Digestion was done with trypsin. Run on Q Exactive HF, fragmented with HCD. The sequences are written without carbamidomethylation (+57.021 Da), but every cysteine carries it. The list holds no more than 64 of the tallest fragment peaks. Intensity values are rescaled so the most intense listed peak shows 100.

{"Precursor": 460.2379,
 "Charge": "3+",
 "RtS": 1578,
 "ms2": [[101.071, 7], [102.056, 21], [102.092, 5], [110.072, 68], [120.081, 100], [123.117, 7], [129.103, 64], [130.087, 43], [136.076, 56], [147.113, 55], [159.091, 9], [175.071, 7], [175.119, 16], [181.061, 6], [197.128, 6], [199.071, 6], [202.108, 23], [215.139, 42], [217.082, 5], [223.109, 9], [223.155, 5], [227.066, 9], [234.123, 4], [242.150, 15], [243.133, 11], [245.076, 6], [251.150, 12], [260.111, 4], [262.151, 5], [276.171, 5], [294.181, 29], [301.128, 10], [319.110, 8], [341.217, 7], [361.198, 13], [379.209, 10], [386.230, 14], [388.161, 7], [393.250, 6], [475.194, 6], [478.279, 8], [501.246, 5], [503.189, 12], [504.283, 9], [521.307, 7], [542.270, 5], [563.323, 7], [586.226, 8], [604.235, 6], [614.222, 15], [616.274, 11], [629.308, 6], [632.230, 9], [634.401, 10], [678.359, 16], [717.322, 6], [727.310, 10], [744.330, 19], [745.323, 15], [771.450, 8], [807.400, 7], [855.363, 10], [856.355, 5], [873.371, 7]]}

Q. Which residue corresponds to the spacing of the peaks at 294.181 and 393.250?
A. Difference 99.069, in line with valine (V) (residue mass 99.068).

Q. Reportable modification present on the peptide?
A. The answer is no.

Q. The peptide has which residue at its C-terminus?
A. The residue is lysine (K).

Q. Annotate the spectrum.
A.
* 147.11 = y1 +K
* 294.18 = y2 +F
* 393.25 = y3 +V
* 197.13 = y3²⁺
* 521.31 = y4 +Q
* 771.45 = y6 +HL
* 386.23 = y6²⁺
* 243.13 = b2 +LE
* 745.32 = b6
* 129.10 = y1-H2O
* 130.09 = y1-NH3
* 276.17 = y2-H2O
* 504.28 = y4-NH3
* 727.31 = b6-H2O
* 215.14 = a2
* 717.32 = a6
* 217.08 = int. ED-CO
* 223.16 = int. HL-CO
* 227.07 = int. ED-H2O
* 242.15 = int. LQ
* 245.08 = int. ED
* 251.15 = int. HL
* 301.13 = int. YH
* 341.22 = int. LQV
* 379.21 = int. HLQ
* 388.16 = int. SYH
* 478.28 = int. HLQV
* 501.25 = int. SYHL
* 503.19 = int. DSYH
* 542.27 = int. YHLQ
* 101.07 = immonium Q
* 102.06 = immonium E
* 110.07 = immonium H
* 120.08 = immonium F
* 136.08 = immonium Y

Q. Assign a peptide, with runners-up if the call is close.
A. LEDSYHLQVFK
Confidence in the match: very strong, 99%